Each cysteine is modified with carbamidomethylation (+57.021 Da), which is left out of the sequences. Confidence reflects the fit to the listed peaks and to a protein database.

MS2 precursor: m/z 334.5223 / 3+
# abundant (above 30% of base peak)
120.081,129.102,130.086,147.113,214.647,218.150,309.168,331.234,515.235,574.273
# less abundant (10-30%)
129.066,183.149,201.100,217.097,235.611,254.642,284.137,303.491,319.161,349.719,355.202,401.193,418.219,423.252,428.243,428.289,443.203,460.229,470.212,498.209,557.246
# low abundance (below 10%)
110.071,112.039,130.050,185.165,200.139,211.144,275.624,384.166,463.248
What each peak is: y(1) +K (147.113) | y(2) +A (218.150) | y(3) +L (331.234) | y(4) +P (428.289) | y(4) 2+ (214.647) | y(6) 2+ +RN (349.719) | y(7) 2+ +F (423.252) | b(3) +[Acetyl]-NFR (460.229) | b(4) +N (574.273) | y(1)-H2O (129.102) | y(1)-NH3 (130.086) | y(2)-H2O (200.139) | b(3)-NH3 (443.203) | b(4)-NH3 (557.246) | a(1) (129.066) | internal PL-CO (183.149) | internal PL (211.144) | internal FRN (418.219) | immonium F (120.081)
Assignment: [Acetyl]-NFRNPLAK (99%)
Elemental formula: C45H72N14O12; Error: -0.3 ppm; Backbone bonds with an ion: 7 of 7; Taxon: Homo sapiens; Precursor neutral mass: 1000.545 Da; Residues the ladder does not order: none

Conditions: The sample comes from Homo sapiens. Protease used: trypsin. Ion dissociation was performed by HCD.